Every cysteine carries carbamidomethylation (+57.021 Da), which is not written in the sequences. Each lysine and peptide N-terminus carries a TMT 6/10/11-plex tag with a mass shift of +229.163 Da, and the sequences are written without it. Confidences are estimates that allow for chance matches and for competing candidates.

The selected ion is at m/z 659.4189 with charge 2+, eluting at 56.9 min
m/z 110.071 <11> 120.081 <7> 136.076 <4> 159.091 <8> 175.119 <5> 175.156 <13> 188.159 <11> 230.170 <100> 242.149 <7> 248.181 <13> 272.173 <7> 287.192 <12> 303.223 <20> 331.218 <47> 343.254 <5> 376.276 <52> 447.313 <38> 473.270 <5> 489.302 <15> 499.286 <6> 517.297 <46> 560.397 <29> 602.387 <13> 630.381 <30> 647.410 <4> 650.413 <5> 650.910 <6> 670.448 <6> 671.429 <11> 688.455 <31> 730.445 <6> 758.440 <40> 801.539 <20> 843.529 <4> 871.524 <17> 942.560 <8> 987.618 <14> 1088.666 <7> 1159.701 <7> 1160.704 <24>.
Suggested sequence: TWIQLAK
Certainty: confident, 99%
Close rivals: none in contention
Mods: only the fixed ones | Formula: C57[13C]8H106N12[15N]2O14 | Bond coverage: 6 of 6 | Precursor neutral mass: 1316.823 Da | Residues whose order the peaks leave open: none
Fragment ions:
- immonium W, 159.091
- tag ion, 230.170
- int(IQ), 242.149
- a1+, 303.223
- b1+, 331.218
- y1+, 376.276
- y2+, 447.313
- a2+, 489.302
- b2-H2O+, 499.286
- b2+, 517.297
- y3+, 560.397
- a3+, 602.387
- b3+, 630.381
- precursor-H2O++, 650.413
- precursor-NH3++, 650.910
- y4-H2O+, 670.448
- y4-NH3+, 671.429
- y4+, 688.455
- a4+, 730.445
- b4+, 758.440
- y5+, 801.539
- a5+, 843.529
- b5+, 871.524
- b6+, 942.560
- y6+, 987.618

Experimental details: The sample was digested using trypsin.